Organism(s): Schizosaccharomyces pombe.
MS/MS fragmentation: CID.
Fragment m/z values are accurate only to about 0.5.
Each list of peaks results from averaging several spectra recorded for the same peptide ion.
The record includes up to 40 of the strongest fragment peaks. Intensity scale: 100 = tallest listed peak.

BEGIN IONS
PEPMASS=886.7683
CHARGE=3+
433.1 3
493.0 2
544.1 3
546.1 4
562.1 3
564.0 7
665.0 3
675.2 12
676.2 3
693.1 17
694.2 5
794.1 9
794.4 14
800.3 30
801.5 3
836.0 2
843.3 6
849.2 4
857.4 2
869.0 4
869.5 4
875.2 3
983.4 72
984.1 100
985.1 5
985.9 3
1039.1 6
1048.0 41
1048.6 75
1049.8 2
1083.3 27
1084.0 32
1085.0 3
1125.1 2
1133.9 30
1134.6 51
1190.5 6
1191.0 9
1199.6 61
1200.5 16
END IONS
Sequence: IFMTAEPMSEELSVAIETGHVNPR (prob. 90%)
Modified residues: none; Formula: C115H184N30O38S2; Bonds covered: 7 of 23; Source protein: Elongation factor 2 (eft201, O14460); Protein positions: 586-609; Stretches of unproven order: P7-M8, S9-R24
Matched peaks:
675.2 b6-H2O
676.2 b6-H2O isotope
693.1 b6 or y19-H2O^3+
794.1 y22-H2O^3+
800.3 y22^3+
849.2 y23^3+
869.5 y16^2+
983.4 y18^2+
1039.1 y19-H2O^2+
1048.0 y19^2+
1084.0 y20^2+
1125.1 y21-H2O^2+
1133.9 y21^2+
1191.0 y22-H2O^2+ or y22-NH3^2+
1199.6 y22^2+